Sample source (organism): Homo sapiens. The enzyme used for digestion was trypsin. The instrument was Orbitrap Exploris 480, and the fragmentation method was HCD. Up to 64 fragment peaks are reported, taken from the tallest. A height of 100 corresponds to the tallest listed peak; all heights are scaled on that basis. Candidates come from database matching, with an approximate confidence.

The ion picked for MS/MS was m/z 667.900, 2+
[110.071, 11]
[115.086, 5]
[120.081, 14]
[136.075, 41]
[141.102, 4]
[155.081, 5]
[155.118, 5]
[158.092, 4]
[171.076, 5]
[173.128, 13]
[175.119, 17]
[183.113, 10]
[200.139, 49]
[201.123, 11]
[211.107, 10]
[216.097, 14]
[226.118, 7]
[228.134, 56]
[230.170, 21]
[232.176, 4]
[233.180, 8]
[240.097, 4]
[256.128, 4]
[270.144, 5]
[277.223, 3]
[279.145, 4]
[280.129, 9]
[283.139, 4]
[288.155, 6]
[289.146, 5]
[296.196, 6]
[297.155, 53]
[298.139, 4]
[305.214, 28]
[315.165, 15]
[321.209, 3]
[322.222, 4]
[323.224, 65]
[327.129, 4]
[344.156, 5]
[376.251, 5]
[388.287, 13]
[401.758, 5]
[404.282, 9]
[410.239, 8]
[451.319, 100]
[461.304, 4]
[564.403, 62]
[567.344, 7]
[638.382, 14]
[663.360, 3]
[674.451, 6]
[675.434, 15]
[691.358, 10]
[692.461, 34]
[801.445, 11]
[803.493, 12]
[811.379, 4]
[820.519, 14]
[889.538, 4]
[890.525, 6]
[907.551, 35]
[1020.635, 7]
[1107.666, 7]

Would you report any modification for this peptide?
Yes, the peptide has a TMTpro tag on K9.

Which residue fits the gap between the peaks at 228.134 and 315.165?
The gap equals 87.031 and corresponds to serine (S), which has a residue mass of 87.032.

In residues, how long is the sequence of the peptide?
A total of 9 residues.

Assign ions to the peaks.
451.32 y1 +K[TMTpro]; 564.40 y2 +L; 692.46 y3 +Q; 820.52 y4 +Q; 907.55 y5 +S; 1020.64 y6 +L; 1107.67 y7 +S; 228.13 b2 +NL; 315.17 b3 +S; 674.45 y3-H2O; 675.43 y3-NH3; 803.49 y4-NH3; 889.54 y5-H2O; 890.53 y5-NH3; 211.11 b2-NH3; 297.16 b3-H2O; 298.14 b3-NH3; 410.24 b4-H2O; 200.14 a2; 173.13 int. LS-CO; 183.11 int. LS-H2O; 201.12 int. LS; 216.10 int. SQ; 270.14 int. SLS-H2O; 288.16 int. SLS; 344.16 int. SQQ; 305.21 intact tag

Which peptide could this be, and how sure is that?
NLSLSQQLK[TMTpro]
Match probability: 99%

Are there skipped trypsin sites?
No.

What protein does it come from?
Phosphopentomutase (PGM2, Q96G03), residues 458 to 466.